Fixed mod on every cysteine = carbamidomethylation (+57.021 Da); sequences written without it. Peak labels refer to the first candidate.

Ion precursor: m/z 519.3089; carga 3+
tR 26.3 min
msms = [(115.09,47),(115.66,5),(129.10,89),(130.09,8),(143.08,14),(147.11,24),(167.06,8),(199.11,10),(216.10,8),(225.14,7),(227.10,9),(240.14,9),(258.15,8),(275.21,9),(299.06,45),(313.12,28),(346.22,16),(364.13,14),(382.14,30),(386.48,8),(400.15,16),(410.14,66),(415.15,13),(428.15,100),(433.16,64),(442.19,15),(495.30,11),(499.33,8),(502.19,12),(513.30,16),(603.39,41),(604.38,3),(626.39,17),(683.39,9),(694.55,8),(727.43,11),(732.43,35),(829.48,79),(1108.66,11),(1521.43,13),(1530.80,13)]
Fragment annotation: 147.11 is y1 +K, 275.21 is y2 +K, 603.39 is y5 +SQL, 732.43 is y6 +E, 829.48 is y7 +P, 143.08 is b2 +AA, 513.30 is b5 +EKI, 626.39 is b6 +L, 727.43 is b7 +T, 129.10 is y1-H2O, 130.09 is y1-NH3, 495.30 is b5-H2O, 115.09 is a2, 442.19 is int PESQ
Top candidate: AAEKILTPESQLKK (prob. 99%)
PTMs: none | Chemical formula: C69H122N18O22 | Cleavages seen: 8 of 13 | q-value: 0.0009 | Source protein: Large ribosomal subunit protein uL30A (RPL7A, P05737) | Observed mass: 1554.905 Da

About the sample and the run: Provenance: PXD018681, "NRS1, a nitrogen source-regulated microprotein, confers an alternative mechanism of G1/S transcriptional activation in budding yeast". organism=Saccharomyces cerevisiae. The sample: strain: S288C (BY4741); material: cells; extract: anti-MYC immunoprecipitate. The digestion used trypsin. For these measurements the instrument was Q Exactive HF.